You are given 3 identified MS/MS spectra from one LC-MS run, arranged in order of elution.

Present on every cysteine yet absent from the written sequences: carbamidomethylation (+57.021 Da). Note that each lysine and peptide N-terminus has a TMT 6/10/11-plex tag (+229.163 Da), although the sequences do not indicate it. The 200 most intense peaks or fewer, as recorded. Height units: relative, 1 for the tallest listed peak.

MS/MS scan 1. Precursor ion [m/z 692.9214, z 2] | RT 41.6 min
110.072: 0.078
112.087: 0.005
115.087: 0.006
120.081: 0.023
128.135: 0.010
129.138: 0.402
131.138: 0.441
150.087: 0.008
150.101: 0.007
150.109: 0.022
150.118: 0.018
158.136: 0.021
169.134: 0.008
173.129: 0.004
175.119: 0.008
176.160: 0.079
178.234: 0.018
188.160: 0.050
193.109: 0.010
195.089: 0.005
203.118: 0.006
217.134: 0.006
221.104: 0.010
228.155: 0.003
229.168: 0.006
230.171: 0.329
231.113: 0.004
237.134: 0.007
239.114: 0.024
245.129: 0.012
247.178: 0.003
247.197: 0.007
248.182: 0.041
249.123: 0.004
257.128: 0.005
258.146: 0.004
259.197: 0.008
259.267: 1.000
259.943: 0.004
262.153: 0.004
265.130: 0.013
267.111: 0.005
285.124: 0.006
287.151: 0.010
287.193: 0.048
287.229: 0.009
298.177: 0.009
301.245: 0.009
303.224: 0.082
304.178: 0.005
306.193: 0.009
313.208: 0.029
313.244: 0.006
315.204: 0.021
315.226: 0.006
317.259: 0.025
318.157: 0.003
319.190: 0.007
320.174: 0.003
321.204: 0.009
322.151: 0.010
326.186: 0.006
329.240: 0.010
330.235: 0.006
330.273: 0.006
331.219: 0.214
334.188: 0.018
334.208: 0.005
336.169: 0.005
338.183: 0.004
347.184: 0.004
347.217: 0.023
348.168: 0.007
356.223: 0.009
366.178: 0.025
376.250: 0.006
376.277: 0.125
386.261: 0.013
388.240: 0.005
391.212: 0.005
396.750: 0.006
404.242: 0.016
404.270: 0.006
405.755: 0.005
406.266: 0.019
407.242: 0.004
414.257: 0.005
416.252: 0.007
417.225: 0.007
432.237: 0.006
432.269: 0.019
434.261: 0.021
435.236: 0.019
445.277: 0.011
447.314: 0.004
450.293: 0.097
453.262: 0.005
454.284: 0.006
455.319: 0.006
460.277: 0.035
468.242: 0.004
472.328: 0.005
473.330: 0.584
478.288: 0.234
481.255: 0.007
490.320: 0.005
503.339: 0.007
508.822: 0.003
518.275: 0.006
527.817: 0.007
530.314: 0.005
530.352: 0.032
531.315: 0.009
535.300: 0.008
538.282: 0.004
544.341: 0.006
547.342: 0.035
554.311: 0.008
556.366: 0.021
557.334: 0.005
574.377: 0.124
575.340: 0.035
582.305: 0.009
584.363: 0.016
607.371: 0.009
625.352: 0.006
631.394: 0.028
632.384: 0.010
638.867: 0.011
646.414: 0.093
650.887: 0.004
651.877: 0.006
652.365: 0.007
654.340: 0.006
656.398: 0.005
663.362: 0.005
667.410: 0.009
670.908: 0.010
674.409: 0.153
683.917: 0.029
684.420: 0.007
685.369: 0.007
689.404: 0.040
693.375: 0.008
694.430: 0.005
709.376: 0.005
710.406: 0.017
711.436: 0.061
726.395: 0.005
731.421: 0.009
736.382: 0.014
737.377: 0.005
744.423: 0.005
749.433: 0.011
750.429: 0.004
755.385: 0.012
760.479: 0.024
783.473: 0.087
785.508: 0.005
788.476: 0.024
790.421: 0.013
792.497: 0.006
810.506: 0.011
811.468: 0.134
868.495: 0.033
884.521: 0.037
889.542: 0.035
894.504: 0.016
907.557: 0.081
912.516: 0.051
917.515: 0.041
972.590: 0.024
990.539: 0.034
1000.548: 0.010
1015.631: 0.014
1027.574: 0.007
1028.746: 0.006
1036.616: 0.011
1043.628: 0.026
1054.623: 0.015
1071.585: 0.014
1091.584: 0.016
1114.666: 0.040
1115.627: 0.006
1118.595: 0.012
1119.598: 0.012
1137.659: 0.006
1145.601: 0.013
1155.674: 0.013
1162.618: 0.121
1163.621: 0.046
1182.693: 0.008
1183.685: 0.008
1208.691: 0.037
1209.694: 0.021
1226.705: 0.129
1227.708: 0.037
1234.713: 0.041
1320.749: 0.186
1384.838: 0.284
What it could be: {"TFPVHTPK": "very high, 99%"}
Calculated mass: 1383.8280 Da; Share of listed intensity explained: 56%; From protein: Large ribosomal subunit protein bL19 (rplS, O31742); Order taken from the database: none
Marked peaks: 376.277 (y1); 473.330 (y2); 574.377 (y3); 711.436 (y4); 356.223 (y4++); 810.506 (y5); 405.755 (y5++); 907.557 (y6); 454.284 (y6++); 1054.623 (y7); 527.817 (y7++); 331.219 (b1); 478.288 (b2); 575.340 (b3); 674.409 (b4); 811.468 (b5); 912.516 (b6); 455.319 (y2-H2O); 556.366 (y3-H2O); 347.217 (y4-H2O++); 792.497 (y5-H2O); 396.750 (y5-H2O++); 889.542 (y6-H2O); 445.277 (y6-H2O++); 1036.616 (y7-H2O); 460.277 (b2-H2O); 557.334 (b3-H2O); 656.398 (b4-H2O); 894.504 (b6-H2O); 303.224 (a1); 450.293 (a2); 547.342 (a3); 646.414 (a4); 783.473 (a5); 884.521 (a6); 683.917 (parent-H2O++); 1384.838 (parent); 217.134 (internal FP-CO); 221.104 (internal HT-H2O); 237.134 (internal VH); 239.114 (internal HT); 245.129 (internal FP); 318.157 (internal HTP-H2O); 320.174 (internal VHT-H2O); 334.188 (internal PVH); 336.169 (internal HTP); 338.183 (internal VHT); 435.236 (internal PVHT); 481.255 (internal FPVH); 110.072 (H immonium); 120.081 (F immonium); 230.171 (tag ion); 128.135 (reporter ion); 129.138 (reporter ion); 131.138 (reporter ion); 684.420 (parent-H2O++ 13C)

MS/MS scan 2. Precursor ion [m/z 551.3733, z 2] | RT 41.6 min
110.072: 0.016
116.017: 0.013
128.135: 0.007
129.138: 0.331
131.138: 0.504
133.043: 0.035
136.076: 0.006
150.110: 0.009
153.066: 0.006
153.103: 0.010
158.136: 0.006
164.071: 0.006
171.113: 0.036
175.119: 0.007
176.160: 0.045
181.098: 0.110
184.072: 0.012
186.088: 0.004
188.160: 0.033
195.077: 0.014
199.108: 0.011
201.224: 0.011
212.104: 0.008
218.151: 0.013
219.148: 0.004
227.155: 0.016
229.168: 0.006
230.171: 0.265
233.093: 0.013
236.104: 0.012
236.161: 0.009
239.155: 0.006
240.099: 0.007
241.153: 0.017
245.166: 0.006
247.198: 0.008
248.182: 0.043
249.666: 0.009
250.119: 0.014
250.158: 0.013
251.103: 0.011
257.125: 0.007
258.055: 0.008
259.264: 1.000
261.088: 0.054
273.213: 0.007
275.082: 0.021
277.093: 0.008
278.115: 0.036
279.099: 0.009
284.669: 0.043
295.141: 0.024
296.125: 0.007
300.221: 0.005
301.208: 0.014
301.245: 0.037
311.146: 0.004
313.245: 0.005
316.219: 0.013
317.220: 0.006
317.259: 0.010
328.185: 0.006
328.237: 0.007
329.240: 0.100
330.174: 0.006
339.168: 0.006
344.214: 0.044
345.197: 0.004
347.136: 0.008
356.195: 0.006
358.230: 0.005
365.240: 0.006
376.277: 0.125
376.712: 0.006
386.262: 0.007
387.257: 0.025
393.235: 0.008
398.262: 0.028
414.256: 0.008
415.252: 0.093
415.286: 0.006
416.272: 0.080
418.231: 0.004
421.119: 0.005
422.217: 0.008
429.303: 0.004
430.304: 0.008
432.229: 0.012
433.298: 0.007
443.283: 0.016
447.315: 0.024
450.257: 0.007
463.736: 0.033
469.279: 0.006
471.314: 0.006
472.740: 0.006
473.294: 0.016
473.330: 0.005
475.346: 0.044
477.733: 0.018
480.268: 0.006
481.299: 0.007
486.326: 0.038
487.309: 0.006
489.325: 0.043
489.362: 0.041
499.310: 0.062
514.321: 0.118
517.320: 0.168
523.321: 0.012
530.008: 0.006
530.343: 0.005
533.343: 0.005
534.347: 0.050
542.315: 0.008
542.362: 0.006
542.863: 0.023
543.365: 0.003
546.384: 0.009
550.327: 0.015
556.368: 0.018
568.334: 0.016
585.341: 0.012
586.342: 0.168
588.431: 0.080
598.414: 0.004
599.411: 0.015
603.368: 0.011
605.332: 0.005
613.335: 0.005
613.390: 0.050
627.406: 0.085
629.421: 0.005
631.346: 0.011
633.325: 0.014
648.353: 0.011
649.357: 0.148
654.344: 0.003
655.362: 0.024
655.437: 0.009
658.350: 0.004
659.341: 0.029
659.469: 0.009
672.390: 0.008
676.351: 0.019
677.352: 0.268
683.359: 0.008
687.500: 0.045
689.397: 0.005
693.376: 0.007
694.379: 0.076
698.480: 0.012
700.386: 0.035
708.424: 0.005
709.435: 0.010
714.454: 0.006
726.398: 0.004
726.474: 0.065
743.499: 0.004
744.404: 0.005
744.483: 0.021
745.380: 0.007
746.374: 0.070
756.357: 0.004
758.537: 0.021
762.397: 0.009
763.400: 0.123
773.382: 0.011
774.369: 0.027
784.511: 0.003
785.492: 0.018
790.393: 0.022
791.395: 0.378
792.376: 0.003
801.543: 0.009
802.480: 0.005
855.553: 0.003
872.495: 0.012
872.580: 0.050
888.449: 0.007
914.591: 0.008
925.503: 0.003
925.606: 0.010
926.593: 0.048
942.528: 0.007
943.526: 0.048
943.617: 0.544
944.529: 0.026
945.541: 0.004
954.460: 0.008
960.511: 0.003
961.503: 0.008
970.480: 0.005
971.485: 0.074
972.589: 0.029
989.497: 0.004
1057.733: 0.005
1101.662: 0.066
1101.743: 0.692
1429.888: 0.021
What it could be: {"AGGVLVK": "high, 90%"}
Calculated mass: 1100.7323 Da; Share of listed intensity explained: 32%; From protein: Uncharacterized transporter YetK (yetK, O31540); Order taken from the database: none
Marked peaks: 376.277 (y1); 475.346 (y2); 588.431 (y3); 687.500 (y4); 801.543 (y6); 301.208 (b1); 358.230 (b2); 415.252 (b3); 514.321 (b4); 627.406 (b5); 726.474 (b6); 784.511 (y6-NH3); 273.213 (a1); 387.257 (a3); 486.326 (a4); 599.411 (a5); 698.480 (a6); 542.863 (parent-NH3++); 1101.743 (parent); 230.171 (tag ion); 128.135 (reporter ion); 129.138 (reporter ion); 131.138 (reporter ion); 543.365 (parent-NH3++ 13C)

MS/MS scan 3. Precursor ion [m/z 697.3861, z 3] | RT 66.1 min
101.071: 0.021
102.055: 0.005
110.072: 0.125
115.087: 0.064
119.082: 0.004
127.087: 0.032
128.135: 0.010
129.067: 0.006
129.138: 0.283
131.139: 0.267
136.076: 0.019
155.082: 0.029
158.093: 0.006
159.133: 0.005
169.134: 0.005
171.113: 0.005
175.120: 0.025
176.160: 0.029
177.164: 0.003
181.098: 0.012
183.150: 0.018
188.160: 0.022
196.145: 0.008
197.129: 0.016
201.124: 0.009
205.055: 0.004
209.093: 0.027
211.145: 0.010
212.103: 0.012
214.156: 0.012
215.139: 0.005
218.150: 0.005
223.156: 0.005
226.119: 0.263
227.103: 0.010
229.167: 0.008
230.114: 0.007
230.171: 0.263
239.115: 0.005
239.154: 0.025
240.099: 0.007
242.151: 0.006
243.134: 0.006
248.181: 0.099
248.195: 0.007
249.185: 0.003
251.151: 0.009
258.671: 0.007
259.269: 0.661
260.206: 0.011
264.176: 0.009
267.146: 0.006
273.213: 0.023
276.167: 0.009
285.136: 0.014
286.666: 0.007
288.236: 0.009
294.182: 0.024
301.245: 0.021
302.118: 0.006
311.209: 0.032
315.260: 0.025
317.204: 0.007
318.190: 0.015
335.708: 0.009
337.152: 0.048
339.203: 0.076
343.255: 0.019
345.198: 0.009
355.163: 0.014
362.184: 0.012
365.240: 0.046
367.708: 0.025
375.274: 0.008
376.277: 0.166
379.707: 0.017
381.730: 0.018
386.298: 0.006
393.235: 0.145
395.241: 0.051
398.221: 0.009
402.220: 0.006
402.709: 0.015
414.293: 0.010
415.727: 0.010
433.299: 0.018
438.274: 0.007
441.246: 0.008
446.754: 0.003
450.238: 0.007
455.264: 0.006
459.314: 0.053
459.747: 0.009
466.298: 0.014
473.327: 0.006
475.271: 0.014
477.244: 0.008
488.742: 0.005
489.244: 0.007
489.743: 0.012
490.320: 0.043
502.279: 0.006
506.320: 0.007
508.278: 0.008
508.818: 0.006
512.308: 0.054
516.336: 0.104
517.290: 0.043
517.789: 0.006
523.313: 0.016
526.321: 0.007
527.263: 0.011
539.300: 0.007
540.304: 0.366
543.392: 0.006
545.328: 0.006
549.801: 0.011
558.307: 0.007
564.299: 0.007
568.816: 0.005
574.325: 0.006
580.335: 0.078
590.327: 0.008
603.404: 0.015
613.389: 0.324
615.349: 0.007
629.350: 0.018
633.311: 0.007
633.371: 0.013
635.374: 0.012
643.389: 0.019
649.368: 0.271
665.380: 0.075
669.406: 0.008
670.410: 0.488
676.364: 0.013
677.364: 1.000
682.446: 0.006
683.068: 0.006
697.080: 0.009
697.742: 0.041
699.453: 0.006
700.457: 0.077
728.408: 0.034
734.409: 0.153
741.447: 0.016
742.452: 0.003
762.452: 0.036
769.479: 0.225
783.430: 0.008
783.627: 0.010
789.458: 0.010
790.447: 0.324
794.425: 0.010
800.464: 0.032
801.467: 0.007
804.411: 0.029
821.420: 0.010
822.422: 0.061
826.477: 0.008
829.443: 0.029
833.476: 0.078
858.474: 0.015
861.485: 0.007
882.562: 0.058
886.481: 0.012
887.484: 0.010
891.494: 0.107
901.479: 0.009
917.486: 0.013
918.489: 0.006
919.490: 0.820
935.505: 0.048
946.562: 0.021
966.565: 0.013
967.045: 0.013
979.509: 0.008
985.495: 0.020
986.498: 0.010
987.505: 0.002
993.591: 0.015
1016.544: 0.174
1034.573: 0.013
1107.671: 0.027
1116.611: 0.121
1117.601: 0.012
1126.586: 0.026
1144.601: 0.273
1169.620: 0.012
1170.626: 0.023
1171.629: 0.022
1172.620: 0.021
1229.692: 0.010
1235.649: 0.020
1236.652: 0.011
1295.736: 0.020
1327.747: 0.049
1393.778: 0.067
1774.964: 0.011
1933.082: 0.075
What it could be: {"YFHIEPQIVGPGM[Oxidation]K": "very high, 99%"}
Calculated mass: 2089.1436 Da; Share of listed intensity explained: 71%; From protein: Type III pantothenate kinase (coaX, P37564); Order taken from the database: G10-P11
Marked peaks: 376.277 (y1); 523.313 (y2); 580.335 (y3); 734.409 (y5); 367.708 (y5++); 833.476 (y6); 946.562 (y7); 393.235 (b1); 540.304 (b2); 677.364 (b3); 790.447 (b4); 919.490 (b5); 1016.544 (b6); 1144.601 (b7); 629.350 (b8++); 459.314 (y2-CH4SO); 516.336 (y3-CH4SO); 613.389 (y4-CH4SO); 670.410 (y5-CH4SO); 335.708 (y5-CH4SO++); 769.479 (y6-CH4SO); 882.562 (y7-CH4SO); 1107.671 (y9-CH4SO); 901.479 (b5-H2O); 1126.586 (b7-H2O); 365.240 (a1); 512.308 (a2); 649.368 (a3); 762.452 (a4); 891.494 (a5); 1116.611 (a7); 127.087 (internal GP-CO); 155.082 (internal GP); 209.093 (internal EP-H2O); 212.103 (internal GPG); 214.156 (internal QI-CO); 215.139 (internal IE-CO); 223.156 (internal HI-CO); 226.119 (internal PQ); 227.103 (internal EP); 242.151 (internal QI); 243.134 (internal IE); 251.151 (internal HI); 285.136 (internal FH); 302.118 (internal PGM[Oxidation]); 337.152 (internal EPQ-H2O); 339.203 (internal PQI); 355.163 (internal EPQ); 398.221 (internal FHI); 438.274 (internal PQIV); 477.244 (internal HIEP); 527.263 (internal FHIE); 101.071 (Q immonium); 102.055 (E immonium); 110.072 (H immonium); 136.076 (Y immonium); 230.171 (tag ion); 128.135 (reporter ion); 129.138 (reporter ion); 131.139 (reporter ion)

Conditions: The sample was obtained from Bacillus subtilis PY79. The sample: strain: PY79; material: mature spores; extract: high pH reversed-phase peptide fraction; fraction: 6. Protein cleavage by trypsin. Spectra were acquired on Orbitrap Fusion.